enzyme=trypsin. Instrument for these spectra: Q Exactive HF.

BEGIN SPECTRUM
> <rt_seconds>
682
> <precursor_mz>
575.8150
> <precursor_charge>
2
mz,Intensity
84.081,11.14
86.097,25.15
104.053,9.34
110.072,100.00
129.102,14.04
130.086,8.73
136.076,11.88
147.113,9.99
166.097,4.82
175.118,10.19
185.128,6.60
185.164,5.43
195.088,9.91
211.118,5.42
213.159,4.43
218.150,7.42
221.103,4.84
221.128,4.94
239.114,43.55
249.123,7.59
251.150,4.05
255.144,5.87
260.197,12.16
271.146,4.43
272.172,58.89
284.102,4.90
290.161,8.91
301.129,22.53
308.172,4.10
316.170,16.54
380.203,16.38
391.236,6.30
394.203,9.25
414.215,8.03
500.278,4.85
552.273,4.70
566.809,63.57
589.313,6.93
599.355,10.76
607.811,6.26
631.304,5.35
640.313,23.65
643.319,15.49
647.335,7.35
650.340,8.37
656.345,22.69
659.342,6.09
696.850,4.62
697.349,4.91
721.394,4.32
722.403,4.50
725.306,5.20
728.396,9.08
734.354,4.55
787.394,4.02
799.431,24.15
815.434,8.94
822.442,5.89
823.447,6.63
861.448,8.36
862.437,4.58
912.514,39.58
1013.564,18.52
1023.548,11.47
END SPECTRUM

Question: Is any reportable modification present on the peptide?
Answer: No, nothing to report.

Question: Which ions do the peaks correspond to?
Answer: y1 +R 175.118, y2 +P 272.172, y4 +VE 500.278, y5 +V 599.355, y6 +E 728.396, y7 +A 799.431, y8 +L 912.514, y9 +T 1013.564, b2 +HT 239.114, b5 +LAE 552.273, y2-NH3 255.144, b2-H2O 221.103, b8-H2O 861.448, a2 211.118, precursor-H2O²⁺ 566.809, int LA 185.128, imm. L/I 86.097, imm. H 110.072

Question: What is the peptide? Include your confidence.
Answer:
1. HTLAEVVEPR (0.99)

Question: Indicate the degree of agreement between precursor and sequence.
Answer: The computed m/z is 575.8144; the error is therefore +1.1 ppm.

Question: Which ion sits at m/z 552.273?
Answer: The signal at m/z 552.273 corresponds to b5, namely the first 5 residues (HTLAE), charge 1+.

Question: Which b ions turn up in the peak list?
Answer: b2 and b5.

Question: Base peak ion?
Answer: Identity of m/z 110.072: imm. H - the immonium ion of histidine.